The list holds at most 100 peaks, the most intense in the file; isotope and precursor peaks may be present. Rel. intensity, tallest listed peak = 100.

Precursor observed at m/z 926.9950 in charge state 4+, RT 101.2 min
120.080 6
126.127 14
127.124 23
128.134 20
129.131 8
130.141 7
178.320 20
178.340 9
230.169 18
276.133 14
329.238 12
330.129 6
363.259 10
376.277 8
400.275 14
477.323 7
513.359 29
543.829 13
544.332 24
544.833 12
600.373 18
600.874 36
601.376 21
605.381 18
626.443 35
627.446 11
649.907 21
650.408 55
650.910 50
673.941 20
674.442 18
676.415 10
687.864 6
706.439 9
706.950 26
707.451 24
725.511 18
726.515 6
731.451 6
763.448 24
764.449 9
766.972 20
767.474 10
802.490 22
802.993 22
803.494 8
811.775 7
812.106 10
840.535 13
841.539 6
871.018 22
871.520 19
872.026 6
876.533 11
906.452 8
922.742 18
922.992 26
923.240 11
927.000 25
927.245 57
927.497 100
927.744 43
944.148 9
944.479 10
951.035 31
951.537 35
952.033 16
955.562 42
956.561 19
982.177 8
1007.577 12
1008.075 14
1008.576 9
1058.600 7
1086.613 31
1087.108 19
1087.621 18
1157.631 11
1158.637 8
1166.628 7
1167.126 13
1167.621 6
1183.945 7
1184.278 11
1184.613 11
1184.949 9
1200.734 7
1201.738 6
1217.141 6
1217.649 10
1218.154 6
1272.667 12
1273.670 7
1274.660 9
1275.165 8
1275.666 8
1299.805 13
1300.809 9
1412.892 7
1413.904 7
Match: (+229.16)-VAILVDDMADTC(+57.02)GTIC(+57.02)HAADK(+229.16)LLSAGATK(+229.16)
Est. probability: 99%
Other contenders: nothing close
Modified residues: a TMT 6/10/11-plex tag on the N-terminus, carbamidomethylation on C12, carbamidomethylation on C16, a TMT 6/10/11-plex tag on K21 and a TMT 6/10/11-plex tag on K29
Calculated mass: 3703.9556 Da
Precursor mass error: -1.3 ppm
Cleavages seen: 24 of 28
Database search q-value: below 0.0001
Protein match: Ribose-phosphate pyrophosphokinase 2 (PRPS2, P11908)
Order not shown by the fragments: C12-T14, K21-L22, G26-A27
Peak labels: 376.277 (y1), 477.323 (y2), 605.381 (y4), 676.415 (y5), 763.448 (y6), 876.533 (y7), 673.941 (y9^2+), 731.451 (y10^2+), 766.972 (y11^2+), 802.490 (y12^2+), 871.018 (y13^2+), 951.035 (y14^2+), 1007.577 (y15^2+), 1166.628 (y18^2+), 1217.141 (y19^2+), 811.775 (y19^3+), 1274.660 (y20^2+), 329.238 (b1), 400.275 (b2), 513.359 (b3), 626.443 (b4), 725.511 (b5), 840.535 (b6), 955.562 (b7), 1086.613 (b8), 1157.631 (b9), 1272.667 (b10), 922.742 (p-17^4+), 330.129 (int(VDD)), 544.332 (int(ADK(+229.16))), 230.169 (whole tag), 126.127 (tag reporter), 127.124 (tag reporter), 128.134 (tag reporter), 129.131 (tag reporter), 130.141 (tag reporter), 627.446 (b4 iso1), 674.442 (y9^2+ iso1), 726.515 (b5 iso1), 764.449 (y6 iso1), 767.474 (y11^2+ iso1), 802.993 (y12^2+ iso1), 803.494 (y12^2+ iso2), 812.106 (y19^3+ iso1), 841.539 (b6 iso1), 871.520 (y13^2+ iso1), 872.026 (y13^2+ iso2), 922.992 (p-17^4+ iso1), 923.240 (p-17^4+ iso2), 951.537 (y14^2+ iso1), 952.033 (y14^2+ iso2), 956.561 (b7 iso1), 1008.075 (y15^2+ iso1), 1008.576 (y15^2+ iso2), 1087.621 (b8 iso1), 1158.637 (b9 iso1), 1167.126 (y18^2+ iso1), 1167.621 (y18^2+ iso2), 1217.649 (y19^2+ iso1), 1218.154 (y19^2+ iso2), 1273.670 (b10 iso1), 1275.165 (y20^2+ iso1), 1275.666 (y20^2+ iso2)

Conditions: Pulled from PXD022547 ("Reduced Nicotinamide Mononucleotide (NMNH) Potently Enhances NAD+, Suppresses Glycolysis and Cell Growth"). The sample material stems from Homo sapiens. Enzymatic digestion was performed using trypsin. Note that the data were acquired on Orbitrap Fusion Lumos with HCD fragmentation.